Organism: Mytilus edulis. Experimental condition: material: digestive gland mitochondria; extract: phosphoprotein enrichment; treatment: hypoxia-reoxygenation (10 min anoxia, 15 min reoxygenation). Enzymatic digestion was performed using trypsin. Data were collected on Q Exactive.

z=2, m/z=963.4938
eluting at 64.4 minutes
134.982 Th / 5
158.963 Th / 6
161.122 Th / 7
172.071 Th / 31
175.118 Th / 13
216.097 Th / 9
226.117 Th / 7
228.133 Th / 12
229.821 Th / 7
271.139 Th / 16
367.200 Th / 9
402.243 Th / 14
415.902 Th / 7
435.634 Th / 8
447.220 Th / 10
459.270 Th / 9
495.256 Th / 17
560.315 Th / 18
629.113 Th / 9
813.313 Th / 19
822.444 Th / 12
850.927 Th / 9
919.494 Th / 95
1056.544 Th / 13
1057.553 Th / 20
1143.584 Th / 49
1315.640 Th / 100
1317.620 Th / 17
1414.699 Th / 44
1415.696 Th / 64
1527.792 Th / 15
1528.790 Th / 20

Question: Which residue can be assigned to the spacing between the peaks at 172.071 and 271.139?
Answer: That is a gap of 99.068, so it matches valine (V) (residue mass 99.068).

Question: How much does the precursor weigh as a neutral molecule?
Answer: The neutral mass is 1924.973 Da, from (m/z − 1.00728) × 2.

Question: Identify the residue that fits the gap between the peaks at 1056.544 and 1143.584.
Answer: Gap of 87.040 observed, consistent with residue mass 87.032 for serine (S).

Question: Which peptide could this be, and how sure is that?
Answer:
1) GNVQLVGDSHPYVTAVNR (very strong)

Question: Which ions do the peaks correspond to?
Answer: b2 172.071, y1 175.118, internal VQ 228.133, b3 271.139, y4 459.270, b5-NH3 495.256, y5 560.315, y7 822.444, y8 919.494, y9 1056.544, y10 1143.584, y12 1315.640, y13 1414.699, y13 M+1 1415.696, y14 1527.792, y14 M+1 1528.790

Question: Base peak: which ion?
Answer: For m/z 1315.640, the assignment is y12: the last 12 residues (GDSHPYVTAVNR), charge 1+.

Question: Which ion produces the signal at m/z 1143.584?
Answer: What appears at m/z 1143.584 is y10, namely the last 10 residues (SHPYVTAVNR), charge 1+.